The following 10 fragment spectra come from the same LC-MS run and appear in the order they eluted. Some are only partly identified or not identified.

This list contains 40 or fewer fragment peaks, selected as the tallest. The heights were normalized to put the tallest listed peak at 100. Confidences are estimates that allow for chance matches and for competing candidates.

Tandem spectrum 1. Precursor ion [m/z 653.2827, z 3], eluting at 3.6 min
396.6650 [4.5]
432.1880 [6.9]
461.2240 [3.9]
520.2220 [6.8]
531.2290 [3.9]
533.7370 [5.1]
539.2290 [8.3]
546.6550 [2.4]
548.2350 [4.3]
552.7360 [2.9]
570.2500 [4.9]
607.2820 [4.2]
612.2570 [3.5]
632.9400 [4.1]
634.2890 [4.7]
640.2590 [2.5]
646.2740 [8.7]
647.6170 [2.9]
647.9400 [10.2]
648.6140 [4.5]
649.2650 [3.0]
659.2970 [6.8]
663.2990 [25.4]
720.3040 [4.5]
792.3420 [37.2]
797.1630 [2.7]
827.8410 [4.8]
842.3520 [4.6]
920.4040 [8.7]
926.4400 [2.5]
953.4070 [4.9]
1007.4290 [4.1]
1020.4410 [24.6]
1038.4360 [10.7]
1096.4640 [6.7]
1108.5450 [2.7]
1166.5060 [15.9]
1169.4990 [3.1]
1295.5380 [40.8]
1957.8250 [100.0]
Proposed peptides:
* TPEAHAEGTGSGAEGSNETR (prob. 0.90)
Explained intensity: 74%; Cleavages seen: 7 of 19; Protein match: RRM domain-containing protein (PDIGIT_LOCUS10049, A0A9W4UMH0); Residues: 124-143
Peak assignments: 1957.8250 [precursor+], 1295.5380 [b14+], 792.3420 [y7+], 663.2990 [y6+], 1020.4410 [b11-H2O+], 1166.5060 [b13+], 1038.4360 [b11+], 920.4040 [y9+], 646.2740 [y6-NH3+], 539.2290 [b12-H2O++], 432.1880 [y8++], 720.3040 [b16++], 548.2350 [b12++], 607.2820 [b6+], 1007.4290 [y10+], 647.6170 [precursor-NH3+++]

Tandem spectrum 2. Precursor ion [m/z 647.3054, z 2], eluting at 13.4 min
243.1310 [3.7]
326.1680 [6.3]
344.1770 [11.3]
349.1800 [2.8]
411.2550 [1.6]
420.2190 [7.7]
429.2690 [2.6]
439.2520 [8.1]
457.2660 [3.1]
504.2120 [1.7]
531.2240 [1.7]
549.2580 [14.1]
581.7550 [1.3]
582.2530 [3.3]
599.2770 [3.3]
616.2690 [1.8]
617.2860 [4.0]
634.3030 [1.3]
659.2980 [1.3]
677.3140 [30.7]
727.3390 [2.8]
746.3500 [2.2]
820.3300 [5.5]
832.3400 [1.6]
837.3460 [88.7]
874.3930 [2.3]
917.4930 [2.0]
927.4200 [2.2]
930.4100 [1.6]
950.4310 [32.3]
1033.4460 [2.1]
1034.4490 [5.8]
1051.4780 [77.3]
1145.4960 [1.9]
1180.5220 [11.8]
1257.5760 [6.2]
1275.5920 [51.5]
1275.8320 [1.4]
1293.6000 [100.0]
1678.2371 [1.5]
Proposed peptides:
* LETIC[+57.0215]QEASSR (prob. 0.99)
Explained intensity: 85%; Cleavages seen: 8 of 10; Protein match: DJ-1/PfpI domain-containing protein (PDIGIT_LOCUS9100, A0A9W4UJG5); Residues: 160-170
Peak assignments: 1293.6000 [precursor+], 837.3460 [y7+], 1051.4780 [y9+], 950.4310 [y8+], 677.3140 [y6+], 549.2580 [y5+], 1180.5220 [y10+], 344.1770 [b3+], 439.2520 [b4-H2O+], 420.2190 [y4+], 326.1680 [b3-H2O+], 1034.4490 [y9-NH3+], 820.3300 [y7-NH3+], 617.2860 [b5+], 243.1310 [b2+], 582.2530 [y10-NH3++], 599.2770 [b5-H2O+], 457.2660 [b4+], 349.1800 [y3+], 727.3390 [b6-H2O+], 429.2690 [a4+], 874.3930 [b7+], 927.4200 [b8-H2O+], 1033.4460 [y9-H2O+], 504.2120 [int. ETIC[+57.0215]], 659.2980 [y6-H2O+], 581.7550 [y10-H2O++]

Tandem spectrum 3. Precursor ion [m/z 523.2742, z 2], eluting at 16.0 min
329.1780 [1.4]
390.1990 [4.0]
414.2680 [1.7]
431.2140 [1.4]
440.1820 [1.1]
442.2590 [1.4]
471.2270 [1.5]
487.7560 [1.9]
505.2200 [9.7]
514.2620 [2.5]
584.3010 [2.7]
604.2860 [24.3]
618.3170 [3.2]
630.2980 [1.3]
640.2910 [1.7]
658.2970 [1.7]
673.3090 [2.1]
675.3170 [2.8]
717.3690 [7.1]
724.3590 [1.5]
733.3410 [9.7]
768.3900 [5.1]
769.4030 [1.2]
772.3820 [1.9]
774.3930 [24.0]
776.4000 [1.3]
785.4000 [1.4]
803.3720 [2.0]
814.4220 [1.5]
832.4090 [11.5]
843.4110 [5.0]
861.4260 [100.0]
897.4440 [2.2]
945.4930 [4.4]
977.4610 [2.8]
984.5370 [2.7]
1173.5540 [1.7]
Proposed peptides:
* AISGIVDGEGK (prob. 0.99)
Explained intensity: 70%; Cleavages seen: 6 of 10; Protein match: AB hydrolase-1 domain-containing protein (PDIGIT_LOCUS2802, A0A9W4U6L7); Residues: 646-656
Peak assignments: 861.4260 [y9+], 604.2860 [y6+], 774.3930 [y8+], 505.2200 [y5+], 717.3690 [y7+], 843.4110 [y9-H2O+], 487.7560 [y10++], 414.2680 [a5+], 431.2140 [y9++], 329.1780 [b4+], 442.2590 [b5+]

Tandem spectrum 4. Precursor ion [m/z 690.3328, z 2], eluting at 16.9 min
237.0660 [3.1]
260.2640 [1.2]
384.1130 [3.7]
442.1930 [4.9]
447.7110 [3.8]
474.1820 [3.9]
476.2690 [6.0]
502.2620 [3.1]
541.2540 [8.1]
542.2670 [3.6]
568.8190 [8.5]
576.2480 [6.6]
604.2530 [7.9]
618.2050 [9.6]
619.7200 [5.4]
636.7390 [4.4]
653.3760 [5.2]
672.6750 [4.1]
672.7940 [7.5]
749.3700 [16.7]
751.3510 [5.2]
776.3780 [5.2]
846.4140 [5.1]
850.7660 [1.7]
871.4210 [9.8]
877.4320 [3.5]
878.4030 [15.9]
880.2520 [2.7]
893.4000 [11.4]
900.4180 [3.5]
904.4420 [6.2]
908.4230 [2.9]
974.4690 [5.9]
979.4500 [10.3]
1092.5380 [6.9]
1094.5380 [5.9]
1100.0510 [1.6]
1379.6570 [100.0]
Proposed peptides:
* TWLTEPENPHR (prob. 0.90)
Explained intensity: 48%; Cleavages seen: 4 of 10; Protein match: Carrier domain-containing protein (PDIGIT_LOCUS15739, A0A9W4XVL8); Residues: 5806-5816
Peak assignments: 1379.6570 [precursor+], 749.3700 [y6+], 878.4030 [y7+], 979.4500 [y8+], 1092.5380 [y9+], 502.2620 [b4+]

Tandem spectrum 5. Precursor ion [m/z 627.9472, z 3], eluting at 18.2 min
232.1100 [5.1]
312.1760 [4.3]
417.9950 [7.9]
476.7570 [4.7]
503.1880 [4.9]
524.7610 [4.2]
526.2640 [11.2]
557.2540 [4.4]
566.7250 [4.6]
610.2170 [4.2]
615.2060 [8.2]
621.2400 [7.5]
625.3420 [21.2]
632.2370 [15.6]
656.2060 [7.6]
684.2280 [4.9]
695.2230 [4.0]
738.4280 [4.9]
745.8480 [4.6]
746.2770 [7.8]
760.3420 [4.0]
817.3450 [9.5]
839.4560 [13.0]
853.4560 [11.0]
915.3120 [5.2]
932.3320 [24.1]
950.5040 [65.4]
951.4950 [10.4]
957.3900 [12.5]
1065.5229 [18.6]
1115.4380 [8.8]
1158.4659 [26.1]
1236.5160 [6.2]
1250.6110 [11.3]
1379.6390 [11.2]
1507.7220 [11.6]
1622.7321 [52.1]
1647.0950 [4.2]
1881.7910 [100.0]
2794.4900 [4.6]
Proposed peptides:
* C[+57.0215]VDQENADPDIVVDHR (prob. 0.99)
Explained intensity: 55%; Cleavages seen: 12 of 15; Protein match: Zn(2)-C6 fungal-type domain-containing protein (PDIGIT_LOCUS14869, A0A9W4UUF7); Residues: 50-65
Peak assignments: 950.5040 [y8+], 1622.7321 [y14+], 932.3320 [b8+], 625.3420 [y5+], 1065.5229 [y9+], 632.2370 [b5+], 1507.7220 [y13+], 1250.6110 [y11+], 1379.6390 [y12+], 526.2640 [y4+], 853.4560 [y7+], 615.2060 [b5-NH3+], 746.2770 [b6+], 915.3120 [b8-NH3+], 232.1100 [a2+], 738.4280 [y6+], 503.1880 [b4+], 745.8480 [y13-NH3++], 312.1760 [y2+], 524.7610 [y9-NH3++]

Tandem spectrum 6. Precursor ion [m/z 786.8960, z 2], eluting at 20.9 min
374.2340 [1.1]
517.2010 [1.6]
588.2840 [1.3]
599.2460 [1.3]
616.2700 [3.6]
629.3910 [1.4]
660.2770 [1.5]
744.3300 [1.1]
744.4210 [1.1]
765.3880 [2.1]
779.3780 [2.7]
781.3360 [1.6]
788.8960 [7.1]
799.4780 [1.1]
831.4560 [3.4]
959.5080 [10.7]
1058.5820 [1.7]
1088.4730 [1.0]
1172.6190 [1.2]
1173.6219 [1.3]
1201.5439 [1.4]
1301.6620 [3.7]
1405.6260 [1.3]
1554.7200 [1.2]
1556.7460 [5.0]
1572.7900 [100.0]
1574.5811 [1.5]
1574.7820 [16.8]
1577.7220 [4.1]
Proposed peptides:
* RGPLVIYNPDEDGK (prob. 0.60)
* none of these (prob. 0.40)
Peak assignments: 660.2770 [y6+], 799.4780 [b7+]

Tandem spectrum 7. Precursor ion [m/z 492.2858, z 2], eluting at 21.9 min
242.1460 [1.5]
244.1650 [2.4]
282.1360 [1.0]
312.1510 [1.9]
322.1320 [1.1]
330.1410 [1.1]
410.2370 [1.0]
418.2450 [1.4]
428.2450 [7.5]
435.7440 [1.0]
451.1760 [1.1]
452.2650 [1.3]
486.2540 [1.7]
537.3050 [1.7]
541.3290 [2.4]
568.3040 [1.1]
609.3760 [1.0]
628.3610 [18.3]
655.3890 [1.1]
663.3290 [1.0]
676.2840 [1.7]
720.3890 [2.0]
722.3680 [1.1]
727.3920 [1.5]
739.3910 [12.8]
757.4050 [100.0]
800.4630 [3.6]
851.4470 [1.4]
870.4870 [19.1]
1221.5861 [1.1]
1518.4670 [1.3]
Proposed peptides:
* LIESLPSPK (prob. 0.99)
Explained intensity: 84%; Cleavages seen: 6 of 8; Protein match: Ubiquitin-activating enzyme E1 1 (PDIGIT_LOCUS1867, A0A9W4U4U1); Residues: 808-816
Peak assignments: 757.4050 [y7+], 870.4870 [y8+], 628.3610 [y6+], 739.3910 [y7-H2O+], 428.2450 [y4+], 244.1650 [y2+], 541.3290 [y5+], 410.2370 [y4-H2O+], 435.7440 [y8++]

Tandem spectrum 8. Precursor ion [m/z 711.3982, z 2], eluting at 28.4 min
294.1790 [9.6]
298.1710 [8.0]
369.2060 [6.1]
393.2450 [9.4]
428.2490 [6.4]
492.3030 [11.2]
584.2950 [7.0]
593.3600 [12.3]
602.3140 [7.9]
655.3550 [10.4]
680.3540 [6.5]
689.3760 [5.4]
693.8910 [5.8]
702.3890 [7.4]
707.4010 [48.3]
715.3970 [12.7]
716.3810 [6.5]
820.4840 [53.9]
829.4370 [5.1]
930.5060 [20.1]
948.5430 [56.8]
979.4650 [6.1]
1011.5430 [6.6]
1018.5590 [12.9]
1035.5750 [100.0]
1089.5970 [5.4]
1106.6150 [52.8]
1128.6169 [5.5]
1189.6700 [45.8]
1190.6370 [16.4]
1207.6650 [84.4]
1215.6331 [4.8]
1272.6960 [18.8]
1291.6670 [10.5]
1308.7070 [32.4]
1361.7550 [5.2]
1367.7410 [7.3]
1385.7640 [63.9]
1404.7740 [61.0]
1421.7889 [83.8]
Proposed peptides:
* ITTASQLNTVVFK (prob. 0.99)
Explained intensity: 70%; Cleavages seen: 10 of 12; Protein match: Mitochondrial carrier protein (PDIGIT_LOCUS6697, A0A9W4XIX9); Residues: 65-77
Peak assignments: 1035.5750 [y9+], 1207.6650 [y11+], 1421.7889 [precursor+], 948.5430 [y8+], 820.4840 [y7+], 1106.6150 [y10+], 707.4010 [y6+], 1308.7070 [y12+], 1190.6370 [y11-NH3+], 1018.5590 [y9-NH3+], 715.3970 [b7+], 593.3600 [y5+], 1291.6670 [y12-NH3+], 294.1790 [y2+], 393.2450 [y3+], 298.1710 [b3-H2O+], 602.3140 [b6+], 702.3890 [precursor-H2O++], 584.2950 [b6-H2O+], 1011.5430 [b10-H2O+], 428.2490 [int. LNTV], 369.2060 [b4-H2O+], 1128.6169 [b11+], 1089.5970 [y10-NH3+], 829.4370 [b8+]

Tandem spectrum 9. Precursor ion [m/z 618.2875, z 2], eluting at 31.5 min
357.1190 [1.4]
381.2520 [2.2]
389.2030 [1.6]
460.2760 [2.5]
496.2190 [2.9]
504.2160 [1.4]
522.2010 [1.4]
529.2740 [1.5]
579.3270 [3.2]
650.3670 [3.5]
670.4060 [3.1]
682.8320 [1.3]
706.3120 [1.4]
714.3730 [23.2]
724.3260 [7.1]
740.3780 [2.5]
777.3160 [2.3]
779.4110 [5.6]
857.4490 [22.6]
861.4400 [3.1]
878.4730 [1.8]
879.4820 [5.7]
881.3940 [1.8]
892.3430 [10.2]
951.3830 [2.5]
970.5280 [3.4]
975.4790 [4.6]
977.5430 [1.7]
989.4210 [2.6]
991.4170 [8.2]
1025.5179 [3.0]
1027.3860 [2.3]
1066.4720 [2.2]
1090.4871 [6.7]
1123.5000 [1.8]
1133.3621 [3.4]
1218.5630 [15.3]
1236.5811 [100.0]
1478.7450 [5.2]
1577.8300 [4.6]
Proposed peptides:
* EMNFPLDVDR (prob. 0.90)
Explained intensity: 12%; Cleavages seen: 3 of 9; Protein match: Pre-rrna processing protein (PDIGIT_LOCUS11727, A0A9W4UPV3); Residues: 474-483
Peak assignments: 714.3730 [y6+], 975.4790 [y8+], 861.4400 [y7+], 357.1190 [b3-H2O+], 522.2010 [b4+]

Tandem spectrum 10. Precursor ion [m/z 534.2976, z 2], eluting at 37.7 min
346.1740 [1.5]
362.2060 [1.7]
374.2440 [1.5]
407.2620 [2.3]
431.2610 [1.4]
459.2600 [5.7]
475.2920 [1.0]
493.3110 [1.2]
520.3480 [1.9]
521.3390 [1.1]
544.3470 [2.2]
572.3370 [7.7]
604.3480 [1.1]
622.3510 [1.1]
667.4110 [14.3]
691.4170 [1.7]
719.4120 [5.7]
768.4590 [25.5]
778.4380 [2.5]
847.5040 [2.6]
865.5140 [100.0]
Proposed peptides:
* AMPTFLLFK (prob. 0.99)
Explained intensity: 93%; Cleavages seen: 5 of 8; Protein match: Thioredoxin domain-containing protein (PDIGIT_LOCUS15277, A0A9W4UV69); Residues: 138-146
Peak assignments: 865.5140 [y7+], 768.4590 [y6+], 667.4110 [y5+], 572.3370 [int. PTFLL], 459.2600 [int. PTFL], 719.4120 [int. PTFLLF], 847.5040 [y7-H2O+], 407.2620 [y3+], 520.3480 [y4+], 362.2060 [int. TFL], 346.1740 [int. PTF], 374.2440 [int. FLL]

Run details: The sample comes from Periconia digitata. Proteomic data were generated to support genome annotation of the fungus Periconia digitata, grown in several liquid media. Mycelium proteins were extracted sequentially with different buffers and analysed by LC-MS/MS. Recorded for this sample: strain: Y3 (CNCM I-4278); material: mycelium. Digestion: trypsin. For these measurements the instrument was timsTOF Pro.